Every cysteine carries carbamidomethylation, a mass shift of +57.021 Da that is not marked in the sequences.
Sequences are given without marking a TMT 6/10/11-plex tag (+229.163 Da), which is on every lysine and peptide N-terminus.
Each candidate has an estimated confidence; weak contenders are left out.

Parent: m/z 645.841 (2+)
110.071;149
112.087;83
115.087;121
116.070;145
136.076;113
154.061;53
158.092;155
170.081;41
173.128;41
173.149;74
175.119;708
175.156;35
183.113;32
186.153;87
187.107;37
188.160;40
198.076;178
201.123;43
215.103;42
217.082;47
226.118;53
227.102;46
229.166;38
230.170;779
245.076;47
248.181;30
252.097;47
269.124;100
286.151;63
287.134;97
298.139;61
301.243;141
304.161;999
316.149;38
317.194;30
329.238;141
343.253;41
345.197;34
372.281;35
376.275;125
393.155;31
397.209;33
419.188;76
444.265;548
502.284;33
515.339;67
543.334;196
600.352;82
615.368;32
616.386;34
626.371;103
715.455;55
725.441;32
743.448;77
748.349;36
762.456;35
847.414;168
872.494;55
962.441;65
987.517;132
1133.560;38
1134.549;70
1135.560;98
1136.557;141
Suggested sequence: VN(deam)VTVEDER
Assignment confidence: 99%
Modifications: deamidation on N2 | Elemental formula: C51[13C]4H92N13[15N]O21 | Matched intensity: 70% | Protein's organism: Homo sapiens | Precursor neutral mass: 1289.667 Da | Order not fixed by the main ion series: T4-V5
Ions assigned: 112.087 is imm R-NH3 | 158.092 is y1-NH3 | 173.128 is int. VT-CO | 175.119 is y1 | 183.113 is int. VT-H2O | 187.107 is int. N(deam)V-CO | 201.123 is int. VT | 215.103 is int. N(deam)V | 217.082 is int. ED-CO | 230.170 is intact tag | 245.076 is int. ED | 286.151 is y2-H2O | 287.134 is y2-NH3 | 298.139 is int. N(deam)VT-H2O | 301.243 is a1 | 304.161 is y2 | 316.149 is int. N(deam)VT | 329.238 is b1 | 419.188 is y3 | 444.265 is b2 | 515.339 is a3 | 543.334 is b3 | 626.371 is b4-H2O | 715.455 is a5 | 725.441 is b5-H2O | 743.448 is b5 | 748.349 is y6 | 847.414 is y7 | 872.494 is b6 | 962.441 is y8 | 987.517 is b7

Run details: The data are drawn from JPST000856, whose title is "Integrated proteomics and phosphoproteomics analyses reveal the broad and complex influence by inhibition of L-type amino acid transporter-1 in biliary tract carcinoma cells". The sample was sourced from Homo sapiens. Sample conditions: strain: HuCCT1; material: biliary tract cancer cells; extract: whole proteome. Protease for the digest: trypsin. Tandem mass spectra were obtained on Q Exactive.